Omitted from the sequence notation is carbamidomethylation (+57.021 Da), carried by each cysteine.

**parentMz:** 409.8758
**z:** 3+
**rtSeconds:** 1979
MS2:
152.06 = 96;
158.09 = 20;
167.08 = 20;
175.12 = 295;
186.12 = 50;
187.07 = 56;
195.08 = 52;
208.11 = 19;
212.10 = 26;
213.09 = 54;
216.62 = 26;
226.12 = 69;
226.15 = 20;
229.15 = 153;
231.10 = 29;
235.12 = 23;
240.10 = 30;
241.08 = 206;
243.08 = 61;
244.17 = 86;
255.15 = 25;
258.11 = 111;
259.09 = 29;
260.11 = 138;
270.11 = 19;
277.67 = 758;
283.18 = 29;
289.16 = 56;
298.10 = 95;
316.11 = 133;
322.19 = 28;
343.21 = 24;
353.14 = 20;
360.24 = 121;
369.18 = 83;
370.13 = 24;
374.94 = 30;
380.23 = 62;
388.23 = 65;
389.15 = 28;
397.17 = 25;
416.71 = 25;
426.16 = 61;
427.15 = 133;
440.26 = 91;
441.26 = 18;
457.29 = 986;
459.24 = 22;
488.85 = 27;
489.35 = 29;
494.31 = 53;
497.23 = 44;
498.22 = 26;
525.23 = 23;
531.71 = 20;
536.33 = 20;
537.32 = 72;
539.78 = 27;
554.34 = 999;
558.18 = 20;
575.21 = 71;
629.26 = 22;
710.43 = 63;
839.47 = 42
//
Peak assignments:
y1-17 158.09
y1 175.12
int GK 186.12
int EG 187.07
y4^2+ 229.15
int EE-28 231.10
int QE-18 240.10
int EE-18 241.08
b2-17 243.08
int QE 258.11
int EE 259.09
b2 260.11
y5^2+ 277.67
int PGK 283.18
int EEG-18 298.10
int EEG 316.11
y3-17 343.21
y3 360.24
int PPGK 380.23
b3 389.15
y4-17 440.26
y4 457.29
y5-17 537.32
y10-18^2+ 539.78
y5 554.34
b5-17 558.18
b5 575.21
y7 710.43
y8 839.47
Ranked matches:
* MQEEGVPPGKR (confidence 0.99)
Modifications: none; Formula: C51H86N16O17S; Monoisotopic mass: 1226.6078 Da; Share of listed intensity explained: 78%; Cleavages seen: 8 of 10; Protein: Glutamate racemase (murI, Q5LS93); Species: Ruegeria pomeroyi; Measured neutral mass: 1226.606 Da; Residues whose order the peaks leave open: M1-Q2, G9-K10

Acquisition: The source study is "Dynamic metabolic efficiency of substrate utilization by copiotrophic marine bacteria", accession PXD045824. Organisms in this study: Alteromonas macleodii and Ruegeria pomeroyi DSS-3. The enzyme used for digestion was trypsin. What were the spectra measured on? Orbitrap Fusion.